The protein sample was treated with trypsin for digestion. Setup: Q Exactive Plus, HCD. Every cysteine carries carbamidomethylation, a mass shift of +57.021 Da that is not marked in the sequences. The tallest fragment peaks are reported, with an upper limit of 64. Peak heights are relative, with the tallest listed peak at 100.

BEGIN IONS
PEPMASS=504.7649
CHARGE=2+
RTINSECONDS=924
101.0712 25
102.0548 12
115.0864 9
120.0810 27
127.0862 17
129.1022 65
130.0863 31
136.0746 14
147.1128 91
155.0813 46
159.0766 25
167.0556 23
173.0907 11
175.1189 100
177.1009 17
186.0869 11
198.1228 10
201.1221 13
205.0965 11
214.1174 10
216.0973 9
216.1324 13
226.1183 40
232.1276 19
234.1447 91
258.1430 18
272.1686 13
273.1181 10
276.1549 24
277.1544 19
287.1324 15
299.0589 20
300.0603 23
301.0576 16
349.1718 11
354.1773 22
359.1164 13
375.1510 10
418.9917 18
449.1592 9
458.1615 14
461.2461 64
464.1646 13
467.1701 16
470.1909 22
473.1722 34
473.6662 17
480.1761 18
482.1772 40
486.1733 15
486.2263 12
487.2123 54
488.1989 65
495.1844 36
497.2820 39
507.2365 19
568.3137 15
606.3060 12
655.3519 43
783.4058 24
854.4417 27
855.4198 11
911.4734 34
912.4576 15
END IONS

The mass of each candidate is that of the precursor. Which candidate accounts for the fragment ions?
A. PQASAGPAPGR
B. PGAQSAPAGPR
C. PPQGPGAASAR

Final answer: B, PGAQSAPAGPR. Matched fragment ions of the b and y series: 5 for A, 11 for B and 2 for C.

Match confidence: 0.99
Peak identities: 101.0712 is immonium Q, 127.0862 is a2, 155.0813 is b2, 175.1189 is y1, 198.1228 is a3, 226.1183 is b3, 272.1686 is y2, 287.1324 is internal AQS, 354.1773 is b4, 497.2820 is y5, 568.3137 is y6, 655.3519 is y7, 783.4058 is y8, 854.4417 is y9, 911.4734 is y10